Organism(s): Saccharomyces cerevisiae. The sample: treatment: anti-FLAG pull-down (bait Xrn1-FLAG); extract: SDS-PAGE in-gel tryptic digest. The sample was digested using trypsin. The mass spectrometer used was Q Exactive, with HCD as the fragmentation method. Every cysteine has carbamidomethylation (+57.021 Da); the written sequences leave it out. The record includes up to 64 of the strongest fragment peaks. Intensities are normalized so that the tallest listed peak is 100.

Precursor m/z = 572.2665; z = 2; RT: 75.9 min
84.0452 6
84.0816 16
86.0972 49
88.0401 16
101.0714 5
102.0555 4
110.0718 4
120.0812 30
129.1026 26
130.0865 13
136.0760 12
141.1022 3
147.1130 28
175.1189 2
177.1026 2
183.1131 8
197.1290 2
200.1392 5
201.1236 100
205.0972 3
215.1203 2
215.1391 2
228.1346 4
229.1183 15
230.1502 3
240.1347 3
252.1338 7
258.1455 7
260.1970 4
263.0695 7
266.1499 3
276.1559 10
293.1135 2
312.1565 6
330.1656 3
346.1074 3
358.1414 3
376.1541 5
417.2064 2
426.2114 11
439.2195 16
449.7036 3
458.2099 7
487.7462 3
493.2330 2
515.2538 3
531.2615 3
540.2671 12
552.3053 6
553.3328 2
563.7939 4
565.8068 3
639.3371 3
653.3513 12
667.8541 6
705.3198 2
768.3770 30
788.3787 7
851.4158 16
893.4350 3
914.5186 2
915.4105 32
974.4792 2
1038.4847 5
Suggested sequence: DLM(ox)DTLYEK
Probability: 99%
Precursor mass error: +1.7 ppm | Bonds covered: 7 of 8 | Taxon: Saccharomyces cerevisiae | Precursor neutral mass: 1142.518 Da
Assignments: y1 147.11, y2 276.16, y3 439.22, y4 552.31, y5 653.35, y6 768.38, y7 915.41, y7++ 458.21, b2 229.12, b3 376.15, b6 705.32, y1-H2O 129.10, y1-NH3 130.09, y2-H2O 258.15, y7-CH4SO 851.42, y7-CH4SO++ 426.21, b3-CH4SO 312.16, b3-H2O 358.14, a1 88.04, a2 201.12, parent-CH4SO++ 540.27, internal-TL-H2O 197.13, internal-TL 215.14, internal-M(ox)D 263.07, internal-YE 293.11, internal-DTL 330.17, internal-DTLY 493.23, imm E-H2O 84.05, imm K-NH3 84.08, imm L/I 86.10, imm E 102.06, imm Y 136.08